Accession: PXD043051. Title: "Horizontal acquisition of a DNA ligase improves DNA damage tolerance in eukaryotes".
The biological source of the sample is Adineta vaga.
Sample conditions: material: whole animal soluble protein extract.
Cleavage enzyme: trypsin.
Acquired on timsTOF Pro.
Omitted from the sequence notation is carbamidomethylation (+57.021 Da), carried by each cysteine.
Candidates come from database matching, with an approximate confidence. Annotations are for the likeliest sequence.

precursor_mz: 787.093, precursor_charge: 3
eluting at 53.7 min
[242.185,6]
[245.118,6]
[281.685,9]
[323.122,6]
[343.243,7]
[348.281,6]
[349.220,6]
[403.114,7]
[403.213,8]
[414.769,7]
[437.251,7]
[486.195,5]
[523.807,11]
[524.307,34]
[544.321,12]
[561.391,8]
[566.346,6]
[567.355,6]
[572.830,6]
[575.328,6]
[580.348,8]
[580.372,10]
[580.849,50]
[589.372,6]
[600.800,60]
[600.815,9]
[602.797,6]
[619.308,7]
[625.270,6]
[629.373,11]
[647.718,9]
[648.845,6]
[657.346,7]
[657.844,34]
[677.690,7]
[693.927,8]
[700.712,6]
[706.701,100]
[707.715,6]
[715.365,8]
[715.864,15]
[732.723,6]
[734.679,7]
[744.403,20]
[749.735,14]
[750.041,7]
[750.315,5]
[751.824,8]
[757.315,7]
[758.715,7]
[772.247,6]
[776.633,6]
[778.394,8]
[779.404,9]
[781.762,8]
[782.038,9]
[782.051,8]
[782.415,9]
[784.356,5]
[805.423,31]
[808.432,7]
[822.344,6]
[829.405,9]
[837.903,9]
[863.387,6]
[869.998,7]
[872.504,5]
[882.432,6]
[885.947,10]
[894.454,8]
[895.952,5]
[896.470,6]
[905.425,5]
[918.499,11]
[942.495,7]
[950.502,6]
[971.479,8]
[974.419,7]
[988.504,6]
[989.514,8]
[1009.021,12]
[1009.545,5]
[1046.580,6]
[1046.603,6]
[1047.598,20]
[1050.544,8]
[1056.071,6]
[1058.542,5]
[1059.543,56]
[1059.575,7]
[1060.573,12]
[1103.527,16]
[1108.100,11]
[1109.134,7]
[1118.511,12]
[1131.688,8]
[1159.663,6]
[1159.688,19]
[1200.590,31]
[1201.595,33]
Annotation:
437.251,y(7)++
988.504,y(8)
1103.527,y(9)
1200.590,y(10)
600.800,y(10)++
657.346,y(11)++
829.405,y(14)++
885.947,y(15)++
942.495,y(16)++
1059.543,y(18)++
706.701,y(18)+++
242.185,b(2)
589.372,b(5)
1046.603,b(9)
523.807,b(9)++
1159.688,b(10)
580.348,b(10)++
894.454,b(15)++
1009.021,b(17)++
971.479,y(8)-NH3
1050.544,y(18)-H2O++
561.391,a(5)
1131.688,a(10)
757.315,int. PDDWDK
989.514,y(8) M+1
1201.595,y(10) M+1
Peptide candidates:
* LKPHLLSQEIPDDWDKTPVK, 75%